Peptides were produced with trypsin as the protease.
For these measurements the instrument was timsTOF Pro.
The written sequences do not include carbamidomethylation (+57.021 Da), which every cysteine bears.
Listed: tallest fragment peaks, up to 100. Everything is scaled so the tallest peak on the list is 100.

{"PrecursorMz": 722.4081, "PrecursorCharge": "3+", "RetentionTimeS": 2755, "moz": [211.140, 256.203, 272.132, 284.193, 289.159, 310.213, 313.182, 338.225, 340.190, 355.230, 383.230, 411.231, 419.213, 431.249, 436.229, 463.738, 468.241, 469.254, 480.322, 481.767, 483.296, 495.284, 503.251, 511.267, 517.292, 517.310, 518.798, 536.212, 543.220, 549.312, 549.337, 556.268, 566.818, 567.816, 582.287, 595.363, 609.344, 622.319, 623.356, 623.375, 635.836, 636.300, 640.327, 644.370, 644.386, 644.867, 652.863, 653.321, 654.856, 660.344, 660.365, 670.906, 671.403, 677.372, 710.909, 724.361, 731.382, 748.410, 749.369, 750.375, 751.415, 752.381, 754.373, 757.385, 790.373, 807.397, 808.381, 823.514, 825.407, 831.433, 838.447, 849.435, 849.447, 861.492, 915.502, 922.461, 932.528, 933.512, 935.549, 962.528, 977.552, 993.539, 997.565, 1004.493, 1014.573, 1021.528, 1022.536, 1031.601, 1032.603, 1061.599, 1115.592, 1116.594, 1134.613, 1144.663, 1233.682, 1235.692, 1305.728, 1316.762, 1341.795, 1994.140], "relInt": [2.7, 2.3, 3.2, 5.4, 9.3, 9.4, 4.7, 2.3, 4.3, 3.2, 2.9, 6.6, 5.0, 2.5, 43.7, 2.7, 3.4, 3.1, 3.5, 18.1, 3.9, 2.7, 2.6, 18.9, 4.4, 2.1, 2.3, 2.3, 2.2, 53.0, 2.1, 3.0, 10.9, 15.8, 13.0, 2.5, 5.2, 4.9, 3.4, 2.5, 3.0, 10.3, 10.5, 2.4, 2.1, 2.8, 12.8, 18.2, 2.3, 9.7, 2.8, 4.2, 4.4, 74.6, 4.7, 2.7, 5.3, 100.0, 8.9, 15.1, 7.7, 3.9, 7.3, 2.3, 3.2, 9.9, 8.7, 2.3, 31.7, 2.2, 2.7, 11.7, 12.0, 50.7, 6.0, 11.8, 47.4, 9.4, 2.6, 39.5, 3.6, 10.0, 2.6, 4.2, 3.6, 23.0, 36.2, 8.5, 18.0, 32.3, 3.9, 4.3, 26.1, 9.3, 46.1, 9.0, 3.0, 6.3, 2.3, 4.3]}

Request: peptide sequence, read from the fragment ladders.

The precursor sits at m/z 722.4081 with charge 3+, so the neutral mass is 2164.202 Da.

For the y series, read from the C-terminus and start from water plus a proton (19.018):
y2 289.159: +270.141 = a gap, perhaps N + R
y3 436.229: +147.070 = F
y4 549.312: +113.083 = L/I
y5 677.372: +128.060 = Q
y6 748.410: +71.038 = A
y7 861.492: +113.082 = L/I
y8 932.528: +71.036 = A
y9 1031.601: +99.073 = V
Subtract the last y ion from the whole peptide (MH+): 1133.61 = residues left unassigned

Starting from a proton (1.007), the b series reads from the N-terminus:
b ion 383.230: +382.223 = residues left unassigned
b ion 640.327: +257.097 = a gap, perhaps A + W, or C(+57.02) + P, or E + Q
b ion 754.373: +114.046 = N
b ion 825.407: +71.034 = A
b ion 922.461: +97.054 = P
b ion 1021.528: +99.067 = V
b ion 1134.613: +113.085 = L/I
b ion 1233.682: +99.069 = V

Partial sequence: [382.223 Da][257.097 Da]NAPVLVALAQLF[270.141 Da]. Read L as L or I.

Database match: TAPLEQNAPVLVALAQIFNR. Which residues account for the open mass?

- TAPL: calculated 382.222, observed 382.223
- EQ: calculated 257.101, observed 257.097
- NR: calculated 270.144, observed 270.141
The whole peptide comes to 2164.200 Da, against 2164.202 measured.

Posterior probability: 0.99
Marked peaks: 272.13 [y(2)-NH3], 289.16 [y(2)], 310.21 [int. PVL], 355.23 [a(4)], 383.23 [b(4)], 431.25 [y(7)++], 436.23 [y(3)], 468.24 [int. PLEQ], 549.31 [y(4)], 582.29 [int. PLEQN], 622.32 [b(6)-H2O], 640.33 [b(6)], 653.32 [int. PLEQNA], 660.34 [y(5)-NH3], 670.91 [y(12)++], 671.40 [y(12)++ isotope], 677.37 [y(5)], 731.38 [y(6)-NH3], 748.41 [y(6)], 754.37 [b(7)], 807.40 [b(8)-H2O], 808.38 [b(8)-NH3], 825.41 [b(8)], 861.49 [y(7)], 915.50 [y(8)-NH3], 922.46 [b(9)], 932.53 [y(8)], 993.54 [a(10)], 1004.49 [b(10)-NH3], 1014.57 [y(9)-NH3], 1021.53 [b(10)], 1031.60 [y(9)], 1116.59 [b(11)-H2O], 1134.61 [b(11)], 1233.68 [b(12)]